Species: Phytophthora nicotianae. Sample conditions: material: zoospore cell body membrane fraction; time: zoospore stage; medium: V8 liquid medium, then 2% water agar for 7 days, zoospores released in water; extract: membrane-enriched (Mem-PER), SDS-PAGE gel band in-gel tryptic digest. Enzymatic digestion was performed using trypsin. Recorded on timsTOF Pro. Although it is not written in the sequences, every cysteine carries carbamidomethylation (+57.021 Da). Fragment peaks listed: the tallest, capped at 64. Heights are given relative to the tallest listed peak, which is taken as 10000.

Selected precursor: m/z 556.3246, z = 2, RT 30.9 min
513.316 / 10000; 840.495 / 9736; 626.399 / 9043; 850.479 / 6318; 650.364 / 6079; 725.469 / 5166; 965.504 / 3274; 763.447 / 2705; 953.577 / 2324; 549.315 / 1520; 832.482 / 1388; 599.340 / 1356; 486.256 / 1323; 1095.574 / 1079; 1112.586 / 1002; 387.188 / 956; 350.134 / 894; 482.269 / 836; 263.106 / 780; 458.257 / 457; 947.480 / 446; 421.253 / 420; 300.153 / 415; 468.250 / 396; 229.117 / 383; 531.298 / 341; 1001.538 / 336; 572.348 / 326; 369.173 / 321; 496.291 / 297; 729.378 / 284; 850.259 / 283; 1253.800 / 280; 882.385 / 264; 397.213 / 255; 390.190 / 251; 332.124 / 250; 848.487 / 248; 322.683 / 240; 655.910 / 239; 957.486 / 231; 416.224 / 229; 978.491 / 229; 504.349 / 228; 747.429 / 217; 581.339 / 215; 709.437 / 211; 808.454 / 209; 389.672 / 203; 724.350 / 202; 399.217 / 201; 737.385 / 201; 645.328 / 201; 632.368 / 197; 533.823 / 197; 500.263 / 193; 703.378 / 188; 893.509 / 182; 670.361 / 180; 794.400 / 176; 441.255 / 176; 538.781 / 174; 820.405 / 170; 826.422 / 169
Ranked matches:
- SALDVLPLQR - secure
Modified residues: none
Theoretical neutral mass: 1110.6397 Da
Precursor neutral mass: 1110.635 Da
Stretches of unproven order: S1-A2, P7-R10
Explained peaks:
mz,ion
229.117,internal LD
300.153,internal ALD
369.173,b(4)-H2O
387.188,b(4)
468.250,b(5)-H2O
486.256,b(5)
496.291,y(4)-NH3
513.316,y(4)
599.340,b(6)
626.399,y(5)
725.469,y(6)
840.495,y(7)
953.577,y(8)
Apparently also in the isolation window: FDSLTQVFR, charge 2, m/z 556.79; its peaks: b(3) 350.134, y(3) 421.253, y(4) 549.315, y(5) 650.364, y(6) 763.447, y(7) 850.479, y(8) 965.504